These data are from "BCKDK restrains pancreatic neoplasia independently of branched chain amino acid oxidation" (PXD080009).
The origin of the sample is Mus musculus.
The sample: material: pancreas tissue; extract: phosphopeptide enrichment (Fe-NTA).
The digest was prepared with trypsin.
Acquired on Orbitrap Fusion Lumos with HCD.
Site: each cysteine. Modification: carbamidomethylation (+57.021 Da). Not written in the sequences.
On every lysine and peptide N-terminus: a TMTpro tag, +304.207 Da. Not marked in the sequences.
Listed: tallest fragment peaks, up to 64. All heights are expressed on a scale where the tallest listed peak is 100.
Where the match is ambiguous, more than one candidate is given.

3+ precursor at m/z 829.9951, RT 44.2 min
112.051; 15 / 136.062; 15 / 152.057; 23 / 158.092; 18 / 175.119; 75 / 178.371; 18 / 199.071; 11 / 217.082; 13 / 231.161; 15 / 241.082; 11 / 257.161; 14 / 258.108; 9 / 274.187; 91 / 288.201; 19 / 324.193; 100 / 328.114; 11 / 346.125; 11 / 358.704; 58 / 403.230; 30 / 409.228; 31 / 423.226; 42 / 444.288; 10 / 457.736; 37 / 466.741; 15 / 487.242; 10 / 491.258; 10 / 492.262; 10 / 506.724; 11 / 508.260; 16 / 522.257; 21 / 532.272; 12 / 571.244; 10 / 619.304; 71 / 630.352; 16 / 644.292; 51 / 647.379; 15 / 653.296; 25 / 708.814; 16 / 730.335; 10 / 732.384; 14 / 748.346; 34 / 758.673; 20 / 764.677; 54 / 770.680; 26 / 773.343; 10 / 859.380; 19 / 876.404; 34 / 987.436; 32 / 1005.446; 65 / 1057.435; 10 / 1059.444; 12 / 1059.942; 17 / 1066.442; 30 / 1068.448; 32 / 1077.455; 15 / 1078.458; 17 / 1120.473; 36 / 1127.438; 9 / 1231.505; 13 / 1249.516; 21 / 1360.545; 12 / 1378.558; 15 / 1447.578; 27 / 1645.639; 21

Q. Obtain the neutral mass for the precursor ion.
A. 2486.963 Da, the result of (m/z minus 1.00728) times 3.

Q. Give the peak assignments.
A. 175.119 y1+; 274.187 y2+; 403.230 y3+; 532.272 y4+; 619.304 y5+; 748.346 y6+; 876.404 y7+; 1005.446 y8+; 1120.473 y9+; 1249.516 y10+; 1378.558 y11+; 231.161 b1++; 647.379 b3+; 324.193 b3++; 158.092 y1-NH3+; 257.161 y2-NH3+; 730.335 y6-H2O+; 859.380 y7-NH3+; 987.436 y8-H2O+; 1231.505 y10-H2O+; 1360.545 y11-H2O+; 1447.578 y12-H3PO4+; 630.352 b3-NH3+; 358.704 b4-H3PO4++; 423.226 b5-H3PO4++; 506.724 b6-H3PO4++; 571.244 b7-H3PO4++; 199.071 internal ES-H2O; 217.082 internal ES; 258.108 internal EQ; 328.114 internal ESE-H2O; 346.125 internal ESE

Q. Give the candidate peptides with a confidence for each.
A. RADS[Phospho]ES[Phospho]EEDEQESEEVR (0.99)

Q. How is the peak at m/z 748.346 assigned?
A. The annotation at m/z 748.346 is y6+, which stands for the last 6 residues (ESEEVR), charge 1+.

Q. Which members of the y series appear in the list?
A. y1, y2, y3, y4, y5, y6, y7, y8, y9, y10 and y11.

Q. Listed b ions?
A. b1 and b3.

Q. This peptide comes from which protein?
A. Splicing factor C9orf78 homolog (Q3TQI7), residues 12 to 28.